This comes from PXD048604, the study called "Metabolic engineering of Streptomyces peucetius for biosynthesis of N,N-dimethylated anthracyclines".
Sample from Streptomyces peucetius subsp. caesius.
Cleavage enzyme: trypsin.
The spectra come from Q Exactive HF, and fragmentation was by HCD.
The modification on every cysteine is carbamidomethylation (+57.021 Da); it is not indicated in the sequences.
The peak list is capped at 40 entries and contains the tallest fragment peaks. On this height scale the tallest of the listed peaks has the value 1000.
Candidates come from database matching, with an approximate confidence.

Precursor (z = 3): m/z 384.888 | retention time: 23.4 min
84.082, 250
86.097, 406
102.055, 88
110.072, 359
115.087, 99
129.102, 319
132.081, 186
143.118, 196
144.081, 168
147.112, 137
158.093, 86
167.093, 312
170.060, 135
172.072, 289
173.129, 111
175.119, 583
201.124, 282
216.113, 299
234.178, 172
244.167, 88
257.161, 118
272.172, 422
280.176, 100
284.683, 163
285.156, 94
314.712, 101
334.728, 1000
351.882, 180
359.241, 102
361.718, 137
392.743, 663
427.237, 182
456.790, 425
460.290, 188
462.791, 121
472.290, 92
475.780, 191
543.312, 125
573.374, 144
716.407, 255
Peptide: VTVHGTGAAALR (strong)
Molecular formula: C49H85N17O15; Calculated monoisotopic mass: 1151.6411 Da; Intensity explained: 25%; Bonds covered: 5 of 11; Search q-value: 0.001; Residues the ladder does not order: V1-T2, G5-A9, A10-L11
Explained peaks:
86.097,imm L/I
110.072,imm H
158.093,y1-NH3
173.129,a2
175.119,y1
201.124,b2
359.241,y3
427.237,y9^2
716.407,y8